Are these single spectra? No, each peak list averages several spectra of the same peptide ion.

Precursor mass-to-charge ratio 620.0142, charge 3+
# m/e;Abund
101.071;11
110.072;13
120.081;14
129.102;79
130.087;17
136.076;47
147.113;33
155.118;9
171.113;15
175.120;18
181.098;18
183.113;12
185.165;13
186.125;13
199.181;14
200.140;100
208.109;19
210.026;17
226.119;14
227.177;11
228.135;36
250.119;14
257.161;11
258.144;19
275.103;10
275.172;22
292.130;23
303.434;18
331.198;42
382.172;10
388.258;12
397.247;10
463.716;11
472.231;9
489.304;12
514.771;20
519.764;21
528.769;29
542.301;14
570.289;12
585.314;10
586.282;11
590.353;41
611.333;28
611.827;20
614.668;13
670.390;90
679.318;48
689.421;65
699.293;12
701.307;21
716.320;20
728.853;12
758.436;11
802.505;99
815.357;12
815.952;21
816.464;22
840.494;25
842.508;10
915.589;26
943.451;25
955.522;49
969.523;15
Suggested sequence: NLDKDDNKIIVTTIQK (99%)
PTMs: none
Calculated monoisotopic mass: 1857.0207 Da
Intensity explained: 53%
Residues whose order the peaks leave open: N1-L2, K4-D5
Fragment ions:
* 101.071 = Imm-Q
* 129.102 = y1-18
* 130.087 = y1-17
* 147.113 = y1
* 199.181 = int. II-28
* 200.140 = a2
* 227.177 = int. II
* 228.135 = b2
* 257.161 = y2-18
* 258.144 = y2-17
* 275.172 = y2
* 388.258 = y3
* 463.716 = b8-17^2+
* 472.231 = b8^2+
* 489.304 = y4
* 519.764 = b9-18^2+
* 528.769 = b9^2+
* 585.314 = b10^2+
* 586.282 = b5
* 590.353 = y5
* 689.421 = y6
* 701.307 = b6
* 758.436 = y13^2+
* 802.505 = y7
* 815.357 = b7
* 815.952 = y14^2+
* 816.464 = y14^2+ 13C
* 915.589 = y8
* 943.451 = b8

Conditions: The sample was taken from Escherichia coli. The fragmentation method was HCD.